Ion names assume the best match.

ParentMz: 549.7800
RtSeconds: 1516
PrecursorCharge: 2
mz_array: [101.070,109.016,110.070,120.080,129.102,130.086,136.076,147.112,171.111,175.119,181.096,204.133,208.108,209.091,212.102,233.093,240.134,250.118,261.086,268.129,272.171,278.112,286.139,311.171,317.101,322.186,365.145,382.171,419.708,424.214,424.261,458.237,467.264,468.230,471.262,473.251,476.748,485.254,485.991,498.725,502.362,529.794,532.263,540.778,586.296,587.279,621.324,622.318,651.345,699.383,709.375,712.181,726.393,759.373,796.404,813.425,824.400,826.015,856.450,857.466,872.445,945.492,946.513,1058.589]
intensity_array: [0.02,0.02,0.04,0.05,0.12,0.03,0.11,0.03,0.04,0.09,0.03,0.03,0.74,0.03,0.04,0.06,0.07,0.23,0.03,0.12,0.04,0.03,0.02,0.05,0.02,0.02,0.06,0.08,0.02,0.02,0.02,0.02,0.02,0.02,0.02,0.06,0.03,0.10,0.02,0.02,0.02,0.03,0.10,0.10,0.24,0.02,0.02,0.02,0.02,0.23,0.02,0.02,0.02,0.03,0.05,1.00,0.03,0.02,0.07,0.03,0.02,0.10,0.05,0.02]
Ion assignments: {"813.425": "y6", "586.296": "y4", "699.383": "y5", "268.129": "b2-H2O", "136.076": "Imm-Y", "540.778": "parent-H2O(2+)", "485.254": "y3", "175.119": "y1", "382.171": "b3-H2O", "796.404": "y6-NH3", "120.080": "Imm-F", "759.373": "b6-H2O", "322.186": "y2", "468.230": "y3-NH3", "471.262": "y7(2+)", "286.139": "b2"}
Candidate sequences:
1. [Acetyl]-DKNITYFR	99%
Mods: acetylation on the N-terminus
Precursor mass error: -4.6 ppm
Intensity explained: 47%
From protein: Cholesterol side-chain cleavage enzyme, mitochondrial (CYP11A1, P05108)
Location: 444-451
Taxon: Homo sapiens
Observed mass: 1097.545 Da
Residues whose order the peaks leave open: none

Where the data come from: Organism: Homo sapiens. The digesting enzyme was trypsin. The fragmentation method was HCD.